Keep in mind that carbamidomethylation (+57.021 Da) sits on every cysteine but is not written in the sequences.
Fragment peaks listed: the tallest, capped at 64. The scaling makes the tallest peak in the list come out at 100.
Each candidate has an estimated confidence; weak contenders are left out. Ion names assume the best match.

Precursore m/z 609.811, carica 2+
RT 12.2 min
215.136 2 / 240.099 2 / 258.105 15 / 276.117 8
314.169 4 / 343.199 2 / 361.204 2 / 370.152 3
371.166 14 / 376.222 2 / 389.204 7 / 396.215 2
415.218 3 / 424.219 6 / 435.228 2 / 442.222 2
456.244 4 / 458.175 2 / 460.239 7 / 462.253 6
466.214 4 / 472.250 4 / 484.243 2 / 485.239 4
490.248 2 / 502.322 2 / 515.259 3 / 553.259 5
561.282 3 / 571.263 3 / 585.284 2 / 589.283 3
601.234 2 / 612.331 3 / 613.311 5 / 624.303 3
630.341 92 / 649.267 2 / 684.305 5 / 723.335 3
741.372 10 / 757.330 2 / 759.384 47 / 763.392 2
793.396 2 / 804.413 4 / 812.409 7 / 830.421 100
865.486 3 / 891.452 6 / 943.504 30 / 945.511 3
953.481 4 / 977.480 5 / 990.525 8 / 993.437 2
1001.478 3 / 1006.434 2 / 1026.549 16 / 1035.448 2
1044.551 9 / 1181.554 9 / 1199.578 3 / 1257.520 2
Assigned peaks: y4 (462.253), y6 +PA (630.341), y7 +E (759.384), y8 +A (830.421), y9 +L (943.504), y9^2 (472.250), y10 +T (1044.551), b3 +SST (276.117), b4 +L (389.204), b5 +A (460.239), b6 +E (589.283), y6-H2O (612.331), y6-NH3 (613.311), y7-H2O (741.372), y8-H2O (812.409), y10-H2O (1026.549), b3-H2O (258.105), b5-H2O (442.222), b6-H2O (571.263), a4 (361.204), a6 (561.282), internal TL (215.136), internal LAE (314.169), internal TLAE (415.218)
Candidates:
1. SSTLAEPASDIK - 99%
PTMs: none
Molecular formula: C51H87N13O21
Explained intensity: 73%
Cleavages seen: 6 of 11
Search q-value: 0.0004
Observed mass: 1217.607 Da

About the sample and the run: The proteins were cleaved with trypsin. Acquisition instrument: timsTOF Pro.